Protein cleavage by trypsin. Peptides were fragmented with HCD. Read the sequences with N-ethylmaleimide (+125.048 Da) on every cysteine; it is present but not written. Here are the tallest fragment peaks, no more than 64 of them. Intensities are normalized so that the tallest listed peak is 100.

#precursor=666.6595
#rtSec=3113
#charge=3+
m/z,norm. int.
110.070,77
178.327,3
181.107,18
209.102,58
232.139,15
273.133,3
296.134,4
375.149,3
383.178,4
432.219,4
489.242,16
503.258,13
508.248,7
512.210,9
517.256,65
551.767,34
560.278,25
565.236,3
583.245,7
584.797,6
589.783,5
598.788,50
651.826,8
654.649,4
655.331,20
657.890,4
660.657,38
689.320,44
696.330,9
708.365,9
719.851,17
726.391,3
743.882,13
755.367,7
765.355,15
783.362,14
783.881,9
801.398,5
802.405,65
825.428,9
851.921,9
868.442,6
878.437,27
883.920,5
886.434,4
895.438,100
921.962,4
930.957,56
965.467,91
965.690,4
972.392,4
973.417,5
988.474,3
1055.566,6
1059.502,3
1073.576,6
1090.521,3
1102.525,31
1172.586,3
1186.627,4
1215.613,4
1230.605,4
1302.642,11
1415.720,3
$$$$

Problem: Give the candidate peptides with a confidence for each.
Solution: {"HASTDALSLHYIEAGAEGR": "99%"}

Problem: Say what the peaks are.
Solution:
110.07 → Imm-H
181.11 → a2
209.10 → b2
232.14 → y2
296.13 → b3
375.15 → ASTD internal
383.18 → b8-H2O++
432.22 → y4
489.24 → y5
508.25 → b10-H2O++
512.21 → b5
517.26 → b10++
551.77 → y10++
560.28 → y6
565.24 → b6-H2O
583.25 → b6
589.78 → b11-H2O++
598.79 → b11++
651.83 → y12++
655.33 → b12++
660.66 → parent-H2O+++
689.32 → y7
696.33 → b7
708.37 → y13++
719.85 → b13++
743.88 → y14++
755.37 → b14++
765.36 → b8-H2O
783.36 → b8
783.88 → b15++
801.40 → y15++
802.41 → y8
851.92 → y16++
878.44 → b9-H2O
883.92 → b17++
886.43 → y17-H2O++
895.44 → y17++
930.96 → y18++
965.47 → y9
1102.53 → y10
1215.61 → y11
1302.64 → y12
1415.72 → y13